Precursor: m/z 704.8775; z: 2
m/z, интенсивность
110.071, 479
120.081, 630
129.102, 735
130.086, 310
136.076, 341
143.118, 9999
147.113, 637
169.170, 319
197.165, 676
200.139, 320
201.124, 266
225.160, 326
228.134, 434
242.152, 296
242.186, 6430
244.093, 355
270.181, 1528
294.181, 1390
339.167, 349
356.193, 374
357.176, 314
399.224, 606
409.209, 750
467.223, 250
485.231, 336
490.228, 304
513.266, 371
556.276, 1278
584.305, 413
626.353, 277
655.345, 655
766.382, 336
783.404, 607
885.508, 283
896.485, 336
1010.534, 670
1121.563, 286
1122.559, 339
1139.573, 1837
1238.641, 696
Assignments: 120.081 imm. F; 129.102 y1-18; 130.086 y1-17; 143.118 a1; 147.113 y1; 200.139 int(NI-28); 228.134 int(NI); 242.152 int(IQ); 242.186 a2; 244.093 int(EN); 270.181 b2; 294.181 y2; 339.167 int(ENI-18); 356.193 int(NIQ); 357.176 int(ENI); 399.224 b3; 409.209 y3; 490.228 int(QVFD); 513.266 b4; 556.276 y4; 626.353 b5; 655.345 y5; 766.382 y6-17; 783.404 y6; 896.485 y7; 1010.534 y8; 1121.563 y9-18; 1122.559 y9-18 isotope; 1139.573 y9; 1238.641 y10
Candidates, best first:
- [Carbamidomethyl]-IVENIQVFDFK, probability 0.80

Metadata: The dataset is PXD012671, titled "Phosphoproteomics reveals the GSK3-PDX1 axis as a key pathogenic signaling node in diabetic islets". The study covers Homo sapiens and Mus musculus. The sample: material: pancreatic islets. Digestion protease: trypsin. MS2 spectra: HCD, acquired on Q Exactive.